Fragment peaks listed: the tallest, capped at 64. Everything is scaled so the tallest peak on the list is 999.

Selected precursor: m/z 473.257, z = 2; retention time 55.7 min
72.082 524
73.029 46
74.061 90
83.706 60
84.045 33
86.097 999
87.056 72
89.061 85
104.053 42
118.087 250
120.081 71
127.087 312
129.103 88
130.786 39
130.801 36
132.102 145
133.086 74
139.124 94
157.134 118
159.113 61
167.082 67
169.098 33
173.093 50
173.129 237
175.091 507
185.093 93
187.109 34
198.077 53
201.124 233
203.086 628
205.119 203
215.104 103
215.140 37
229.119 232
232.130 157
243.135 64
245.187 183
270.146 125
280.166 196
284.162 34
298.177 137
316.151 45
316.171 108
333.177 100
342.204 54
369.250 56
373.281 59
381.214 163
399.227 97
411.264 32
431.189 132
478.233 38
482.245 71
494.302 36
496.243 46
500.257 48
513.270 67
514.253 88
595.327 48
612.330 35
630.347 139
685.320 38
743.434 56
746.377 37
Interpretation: AMLPSITNV
Confidence: 0.99
Lower-ranked matches: -
Modifications: none
Calculated mass: 944.5001 Da
Explained intensity: 63%
Bond coverage: 6 of 8
Protein's organism: Homo sapiens
Peak identities:
72.082 524 = imm V
73.029 46 = unknown
74.061 90 = imm T
83.706 60 = unknown
84.045 33 = unknown
86.097 999 = imm L/I
87.056 72 = imm N
89.061 85 = unknown
104.053 42 = imm M
118.087 250 = y1
120.081 71 = unknown
127.087 312 = unknown
129.103 88 = unknown
130.786 39 = unknown
130.801 36 = unknown
132.102 145 = unknown
133.086 74 = unknown
139.124 94 = unknown
157.134 118 = unknown
159.113 61 = unknown
167.082 67 = internal PS-H2O
169.098 33 = unknown
173.093 50 = unknown
173.129 237 = internal SI-CO
175.091 507 = a2
185.093 93 = internal PS
187.109 34 = unknown
198.077 53 = unknown
201.124 233 = internal SI
203.086 628 = b2
205.119 203 = unknown
215.104 103 = y2-NH3
215.140 37 = internal IT
229.119 232 = unknown
232.130 157 = y2
243.135 64 = unknown
245.187 183 = unknown
270.146 125 = unknown
280.166 196 = internal LPS-H2O
284.162 34 = unknown
298.177 137 = internal LPS
316.151 45 = y3-NH3
316.171 108 = b3
333.177 100 = y3
342.204 54 = unknown
369.250 56 = unknown
373.281 59 = unknown
381.214 163 = unknown
399.227 97 = internal PSIT
411.264 32 = internal LPSI
431.189 132 = unknown
478.233 38 = unknown
482.245 71 = b5-H2O
494.302 36 = unknown
496.243 46 = unknown
500.257 48 = b5
513.270 67 = internal PSITN
514.253 88 = unknown
595.327 48 = b6-H2O
612.330 35 = unknown
630.347 139 = y6
685.320 38 = unknown
743.434 56 = y7
746.377 37 = unknown

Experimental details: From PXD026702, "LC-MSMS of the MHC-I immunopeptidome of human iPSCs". The sample was obtained from Homo sapiens. Protease treatment was omitted before the peptides were measured. The mass spectrometer was Q Exactive HF.